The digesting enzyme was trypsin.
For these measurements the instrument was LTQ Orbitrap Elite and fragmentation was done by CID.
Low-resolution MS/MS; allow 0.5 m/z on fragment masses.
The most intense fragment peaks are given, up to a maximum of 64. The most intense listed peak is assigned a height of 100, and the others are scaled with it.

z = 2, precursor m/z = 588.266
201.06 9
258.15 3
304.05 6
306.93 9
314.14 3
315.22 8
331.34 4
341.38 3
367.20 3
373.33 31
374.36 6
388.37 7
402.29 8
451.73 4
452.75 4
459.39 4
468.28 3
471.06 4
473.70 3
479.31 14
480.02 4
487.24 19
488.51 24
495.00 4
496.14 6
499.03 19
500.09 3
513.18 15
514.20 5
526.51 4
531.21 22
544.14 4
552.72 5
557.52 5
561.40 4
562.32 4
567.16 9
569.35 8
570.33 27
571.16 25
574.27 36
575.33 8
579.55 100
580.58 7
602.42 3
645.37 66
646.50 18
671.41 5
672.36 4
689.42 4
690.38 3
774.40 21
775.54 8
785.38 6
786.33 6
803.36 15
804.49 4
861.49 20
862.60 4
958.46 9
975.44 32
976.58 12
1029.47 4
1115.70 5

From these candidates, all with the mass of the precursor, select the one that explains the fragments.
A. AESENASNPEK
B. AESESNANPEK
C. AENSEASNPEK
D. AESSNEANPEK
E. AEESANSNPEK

Pick C, AENSEASNPEK. Matched b and y ions: 13 for A, 10 for B, 17 for C, 9 for D and 11 for E.

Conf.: 99%
Peaks accounted for: 201.06 is b2; 258.15 is y2-H2O; 315.22 is b3; 373.33 is y3; 374.36 is y3 isotope; 402.29 is b4; 479.31 is y9-H2O^2+; 487.24 is y4; 488.51 is y9^2+; 513.18 is b5-H2O; 531.21 is b5; 574.27 is y5; 575.33 is y5 isotope; 579.55 is p-H2O^2+; 645.37 is y6; 646.50 is y6 isotope; 671.41 is b7-H2O; 689.42 is b7; 774.40 is y7; 775.54 is y7 isotope; 785.38 is b8-H2O; 803.36 is b8; 804.49 is b8 isotope; 861.49 is y8; 862.60 is y8 isotope; 958.46 is y9-NH3; 975.44 is y9; 976.58 is y9 isotope; 1029.47 is b10